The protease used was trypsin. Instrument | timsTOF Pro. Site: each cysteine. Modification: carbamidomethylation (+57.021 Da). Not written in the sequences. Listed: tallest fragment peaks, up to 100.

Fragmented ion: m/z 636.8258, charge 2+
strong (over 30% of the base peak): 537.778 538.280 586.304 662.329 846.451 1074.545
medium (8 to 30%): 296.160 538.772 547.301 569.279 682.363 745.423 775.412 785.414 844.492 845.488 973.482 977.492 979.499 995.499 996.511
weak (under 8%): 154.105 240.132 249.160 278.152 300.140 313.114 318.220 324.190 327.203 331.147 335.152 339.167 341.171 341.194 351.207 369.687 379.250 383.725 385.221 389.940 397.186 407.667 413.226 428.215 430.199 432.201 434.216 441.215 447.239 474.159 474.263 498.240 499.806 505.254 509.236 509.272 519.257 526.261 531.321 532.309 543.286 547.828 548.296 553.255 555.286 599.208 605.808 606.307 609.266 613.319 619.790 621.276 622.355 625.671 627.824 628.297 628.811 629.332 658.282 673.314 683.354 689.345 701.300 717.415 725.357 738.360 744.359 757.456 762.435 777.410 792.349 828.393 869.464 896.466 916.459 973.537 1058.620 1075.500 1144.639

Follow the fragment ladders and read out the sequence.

The precursor has m/z 636.8258 and charge 2+, which gives a neutral mass of 1271.637 Da.

We read the y series from the C-terminus, starting from water plus a proton (19.018):
y2 335.152: +316.134 = a gap that could be C(+57.02) + R
y3 434.216: +99.064 = V
y4 547.301: +113.085 = L/I
y5 662.329: +115.028 = D
y6 775.412: +113.083 = L/I
y7 846.451: +71.039 = A
y8 977.492: +131.041 = M
y9 1074.545: +97.053 = P
Beyond the last y ion, up to the whole peptide (MH+): 198.10 = a gap that could be P + T

Beginning at a proton (1.007), read the b ions from the N-terminus:
b ion 296.160: +295.153 = an open gap
b ion 498.240: +202.080 = a gap that could be A + M, or T + T

From these steps alone: [198.10]PMALDLV[316.134]. Read L as L or I.

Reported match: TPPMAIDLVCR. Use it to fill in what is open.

Gap 198.10 -> TP (198.100)
Gap 316.134 -> C[Carbamidomethyl]R (316.132)
Total: 1271.637 Da calculated, 1271.637 Da from the precursor.

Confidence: firm, 99%
Interpreted peaks: b3-H2O+ 278.152, b3+ 296.160, int. PMA 300.140, y2+ 335.152, y3+ 434.216, b5+ 498.240, y9++ 537.778, y9++ 13C 538.280, y4+ 547.301, y10++ 586.304, parent-H2O++ 627.824, y5+ 662.329, y6+ 775.412, y7+ 846.451, y8+ 977.492, y9+ 1074.545